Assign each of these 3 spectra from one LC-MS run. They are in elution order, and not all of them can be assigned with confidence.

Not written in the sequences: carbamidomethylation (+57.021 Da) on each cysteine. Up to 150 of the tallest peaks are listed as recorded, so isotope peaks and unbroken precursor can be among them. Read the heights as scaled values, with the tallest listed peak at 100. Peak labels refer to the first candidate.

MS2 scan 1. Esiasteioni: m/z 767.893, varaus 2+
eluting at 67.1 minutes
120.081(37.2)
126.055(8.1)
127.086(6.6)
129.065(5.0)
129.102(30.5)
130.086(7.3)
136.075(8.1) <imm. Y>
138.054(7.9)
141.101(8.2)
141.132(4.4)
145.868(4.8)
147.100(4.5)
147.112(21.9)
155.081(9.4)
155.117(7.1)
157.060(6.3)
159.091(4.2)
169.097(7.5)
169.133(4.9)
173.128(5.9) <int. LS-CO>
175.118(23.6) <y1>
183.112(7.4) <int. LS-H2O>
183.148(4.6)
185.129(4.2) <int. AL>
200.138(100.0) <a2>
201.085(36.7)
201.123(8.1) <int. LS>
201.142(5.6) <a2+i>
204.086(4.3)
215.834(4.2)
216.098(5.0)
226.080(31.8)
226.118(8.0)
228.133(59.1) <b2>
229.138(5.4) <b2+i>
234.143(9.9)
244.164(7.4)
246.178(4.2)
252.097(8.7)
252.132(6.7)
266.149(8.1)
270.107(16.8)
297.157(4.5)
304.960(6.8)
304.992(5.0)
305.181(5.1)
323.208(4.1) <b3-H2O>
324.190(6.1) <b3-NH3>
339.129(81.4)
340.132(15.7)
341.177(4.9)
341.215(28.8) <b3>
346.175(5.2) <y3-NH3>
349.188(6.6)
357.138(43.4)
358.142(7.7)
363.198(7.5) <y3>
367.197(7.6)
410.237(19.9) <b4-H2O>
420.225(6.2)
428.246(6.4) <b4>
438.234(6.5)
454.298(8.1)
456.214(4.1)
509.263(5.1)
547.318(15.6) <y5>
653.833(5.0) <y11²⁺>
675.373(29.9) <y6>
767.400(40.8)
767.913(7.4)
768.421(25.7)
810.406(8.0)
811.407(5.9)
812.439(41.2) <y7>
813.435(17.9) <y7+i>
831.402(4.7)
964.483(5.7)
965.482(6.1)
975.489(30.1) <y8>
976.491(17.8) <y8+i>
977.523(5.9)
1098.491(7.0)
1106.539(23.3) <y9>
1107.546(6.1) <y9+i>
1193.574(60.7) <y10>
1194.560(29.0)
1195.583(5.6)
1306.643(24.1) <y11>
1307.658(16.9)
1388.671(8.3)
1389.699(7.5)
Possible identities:
* NLLSMYHQALSTR via the M+1 peak, probability 0.99
Elemental formula: C66H108N20O20S; Protein: Exocyst complex component 3 (Exoc3, Q6KAR6)

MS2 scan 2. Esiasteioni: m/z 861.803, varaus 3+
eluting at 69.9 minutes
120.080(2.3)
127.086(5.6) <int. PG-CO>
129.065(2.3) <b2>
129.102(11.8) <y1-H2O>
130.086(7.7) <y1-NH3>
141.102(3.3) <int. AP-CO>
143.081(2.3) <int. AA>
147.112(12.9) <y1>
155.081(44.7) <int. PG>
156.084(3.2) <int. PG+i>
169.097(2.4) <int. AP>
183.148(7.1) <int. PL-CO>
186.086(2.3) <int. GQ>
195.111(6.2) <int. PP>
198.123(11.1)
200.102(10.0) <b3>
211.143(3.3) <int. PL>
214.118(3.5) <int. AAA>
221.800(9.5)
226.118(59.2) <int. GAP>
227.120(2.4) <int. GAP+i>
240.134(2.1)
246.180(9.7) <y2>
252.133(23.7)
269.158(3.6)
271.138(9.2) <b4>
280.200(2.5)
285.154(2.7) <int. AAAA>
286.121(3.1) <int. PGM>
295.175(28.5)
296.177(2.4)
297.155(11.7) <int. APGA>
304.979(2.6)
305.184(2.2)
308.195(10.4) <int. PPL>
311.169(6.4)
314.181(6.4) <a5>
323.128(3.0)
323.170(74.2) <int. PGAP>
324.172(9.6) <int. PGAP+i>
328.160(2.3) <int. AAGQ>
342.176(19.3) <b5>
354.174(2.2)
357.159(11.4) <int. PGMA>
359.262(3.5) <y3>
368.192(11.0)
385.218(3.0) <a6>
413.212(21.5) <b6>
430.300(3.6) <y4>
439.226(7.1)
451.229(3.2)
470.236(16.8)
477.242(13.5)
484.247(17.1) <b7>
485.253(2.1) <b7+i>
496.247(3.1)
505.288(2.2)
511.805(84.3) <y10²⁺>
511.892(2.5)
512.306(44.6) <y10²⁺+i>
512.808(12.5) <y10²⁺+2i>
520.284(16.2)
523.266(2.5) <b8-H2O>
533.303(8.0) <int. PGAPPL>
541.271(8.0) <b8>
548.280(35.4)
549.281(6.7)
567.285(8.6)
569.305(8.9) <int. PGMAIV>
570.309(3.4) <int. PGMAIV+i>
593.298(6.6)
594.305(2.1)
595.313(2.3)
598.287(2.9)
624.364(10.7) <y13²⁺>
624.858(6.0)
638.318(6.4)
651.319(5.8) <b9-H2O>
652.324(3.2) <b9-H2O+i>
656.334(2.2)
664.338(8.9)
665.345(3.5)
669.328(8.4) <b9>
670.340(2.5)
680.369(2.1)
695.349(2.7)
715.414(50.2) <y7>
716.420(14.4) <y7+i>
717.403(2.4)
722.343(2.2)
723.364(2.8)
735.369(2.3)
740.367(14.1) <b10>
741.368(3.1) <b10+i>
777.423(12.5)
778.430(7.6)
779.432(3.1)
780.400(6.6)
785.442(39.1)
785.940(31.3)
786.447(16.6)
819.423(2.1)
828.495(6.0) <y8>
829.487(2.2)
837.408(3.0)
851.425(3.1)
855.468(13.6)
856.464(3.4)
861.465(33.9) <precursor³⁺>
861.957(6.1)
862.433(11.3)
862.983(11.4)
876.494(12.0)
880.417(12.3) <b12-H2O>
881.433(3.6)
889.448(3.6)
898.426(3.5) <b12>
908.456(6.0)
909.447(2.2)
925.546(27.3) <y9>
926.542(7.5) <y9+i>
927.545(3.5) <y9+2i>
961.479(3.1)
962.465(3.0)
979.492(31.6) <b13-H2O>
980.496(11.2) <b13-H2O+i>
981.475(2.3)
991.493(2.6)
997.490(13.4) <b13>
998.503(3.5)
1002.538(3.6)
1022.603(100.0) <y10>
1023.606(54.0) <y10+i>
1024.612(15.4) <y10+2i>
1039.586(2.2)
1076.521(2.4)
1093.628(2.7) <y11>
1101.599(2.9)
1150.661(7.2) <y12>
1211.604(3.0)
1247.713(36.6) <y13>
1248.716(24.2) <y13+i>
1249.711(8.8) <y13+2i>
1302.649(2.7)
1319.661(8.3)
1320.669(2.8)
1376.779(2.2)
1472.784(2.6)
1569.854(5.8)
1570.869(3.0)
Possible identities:
* GAAAAAAGQAGTVPP[+15.9949]GAPGAPPLPGMAIVK via the M+1 peak, probability 0.80
* GAAAAAAGQAGTVP[+15.9949]PGAPGAPPLPGMAIVK via the M+1 peak, probability 0.05
Same sequence; the site is what is uncertain.
Protein: Transcription intermediary factor 1-beta (Trim28, Q62318)

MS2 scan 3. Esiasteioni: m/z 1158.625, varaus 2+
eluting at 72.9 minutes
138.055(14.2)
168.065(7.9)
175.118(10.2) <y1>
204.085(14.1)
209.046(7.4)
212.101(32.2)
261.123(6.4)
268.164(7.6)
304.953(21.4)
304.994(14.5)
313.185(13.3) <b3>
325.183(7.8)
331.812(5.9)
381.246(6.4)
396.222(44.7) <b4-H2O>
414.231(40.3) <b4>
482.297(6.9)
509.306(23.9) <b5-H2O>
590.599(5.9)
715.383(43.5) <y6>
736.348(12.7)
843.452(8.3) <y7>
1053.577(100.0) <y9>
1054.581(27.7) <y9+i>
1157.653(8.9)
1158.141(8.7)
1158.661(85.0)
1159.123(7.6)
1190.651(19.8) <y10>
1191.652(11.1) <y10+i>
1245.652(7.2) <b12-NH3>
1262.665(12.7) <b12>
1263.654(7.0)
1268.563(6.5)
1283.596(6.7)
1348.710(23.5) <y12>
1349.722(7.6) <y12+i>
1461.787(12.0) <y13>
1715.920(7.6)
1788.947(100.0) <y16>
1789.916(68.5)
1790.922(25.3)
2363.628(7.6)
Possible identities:
* ALQTLPTELSAHPLQPLAMQR via the M+1 peak, probability 0.99
Elemental formula: C102H171N29O30S; Protein: RNA polymerase II-associated protein 1 (Rpap1, Q80TE0)

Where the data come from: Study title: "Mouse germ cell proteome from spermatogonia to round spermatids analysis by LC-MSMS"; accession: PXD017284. Organism(s): Mus musculus. Proteomic profiling of mouse male germ cells isolated at nine sub-stages of spermatogenesis, from spermatogonia through meiosis to round spermatids. Each sample's peptides were split into five high-pH fractions and each fraction was analysed three times. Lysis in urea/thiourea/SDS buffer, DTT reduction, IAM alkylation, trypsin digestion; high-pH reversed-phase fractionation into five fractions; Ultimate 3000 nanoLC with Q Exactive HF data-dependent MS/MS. Experimental condition: material: male germ cells; fraction: fraction 5. Digestion enzyme: trypsin. The peptide ions were fragmented by HCD; the mass spectrometer was Q Exactive HF.